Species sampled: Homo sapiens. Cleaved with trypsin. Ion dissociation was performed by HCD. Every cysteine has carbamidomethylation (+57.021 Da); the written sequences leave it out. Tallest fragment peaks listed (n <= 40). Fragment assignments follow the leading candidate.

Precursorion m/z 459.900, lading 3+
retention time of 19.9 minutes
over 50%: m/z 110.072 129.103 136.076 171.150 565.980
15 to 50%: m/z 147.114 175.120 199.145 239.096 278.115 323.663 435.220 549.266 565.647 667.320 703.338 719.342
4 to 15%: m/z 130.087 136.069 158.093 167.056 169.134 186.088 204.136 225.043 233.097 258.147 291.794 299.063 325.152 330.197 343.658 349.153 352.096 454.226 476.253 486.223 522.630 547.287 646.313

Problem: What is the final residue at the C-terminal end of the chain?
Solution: K, lysine.

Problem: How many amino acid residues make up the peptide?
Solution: A total of 14 residues.

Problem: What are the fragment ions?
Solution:
* 147.114 = y1 +K
* 204.136 = y2 +G
* 435.220 = y5 +GSS
* 549.266 = y6 +N
* 646.313 = y7 +P
* 323.663 = y7(2+)
* 703.338 = y8 +G
* 199.145 = b2 +VV
* 476.253 = b4 +YN
* 547.287 = b5 +A
* 129.103 = y1-18
* 130.087 = y1-17
* 343.658 = y8-17(2+)
* 171.150 = a2
* 454.226 = precursor-17(3+)
* 158.093 = internal NA-28
* 186.088 = internal NA
* 278.115 = internal YN
* 349.153 = internal YNA
* 136.076 = Y immonium

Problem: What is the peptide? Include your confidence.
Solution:
#1 VVYNAQGPNGSSGK | 0.99

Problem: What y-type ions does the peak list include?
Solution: y1, y2, y5, y6, y7 and y8.